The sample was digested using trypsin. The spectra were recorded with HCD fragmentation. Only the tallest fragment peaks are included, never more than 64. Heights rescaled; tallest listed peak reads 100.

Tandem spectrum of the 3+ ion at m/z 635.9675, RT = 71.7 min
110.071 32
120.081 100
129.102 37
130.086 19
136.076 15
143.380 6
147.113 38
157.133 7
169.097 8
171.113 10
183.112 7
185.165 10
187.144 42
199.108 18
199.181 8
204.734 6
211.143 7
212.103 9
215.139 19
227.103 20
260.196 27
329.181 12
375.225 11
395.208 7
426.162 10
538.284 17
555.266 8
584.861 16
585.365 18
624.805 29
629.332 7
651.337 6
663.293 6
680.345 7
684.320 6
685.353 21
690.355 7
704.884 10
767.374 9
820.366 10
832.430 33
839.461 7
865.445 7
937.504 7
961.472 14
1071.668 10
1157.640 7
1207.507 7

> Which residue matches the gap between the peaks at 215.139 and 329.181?
The peaks are 114.042 apart, matching asparagine (N) with residue mass 114.043.

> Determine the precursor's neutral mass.
Computed: 1904.881 Da. Method: (m/z − 1.00728) × 3.

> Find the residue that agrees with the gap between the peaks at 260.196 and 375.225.
Observed difference: 115.029. Matching residue: aspartate (D). Residue mass: 115.027.

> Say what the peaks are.
y1 +K = 147.113 | y2 +I = 260.196 | y3 +D = 375.225 | y4 +Y = 538.284 | y5 +F = 685.353 | y6 +F = 832.430 | y7 +E = 961.472 | b2 +TL = 215.139 | b3 +N = 329.181 | b5 +PE = 555.266 | y1-H2O = 129.102 | y1-NH3 = 130.086 | a2 = 187.144 | int(PE-CO) = 199.108 | int(NP) = 212.103 | int(PE) = 227.103 | int(FYD) = 426.162 | imm(F) = 120.081 | imm(Y) = 136.076

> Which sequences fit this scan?
TLNPEFNEEFFYDIK (high, 99%)

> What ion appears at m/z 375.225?
The signal at m/z 375.225 corresponds to y3, namely the last 3 residues (DIK), charge 1+.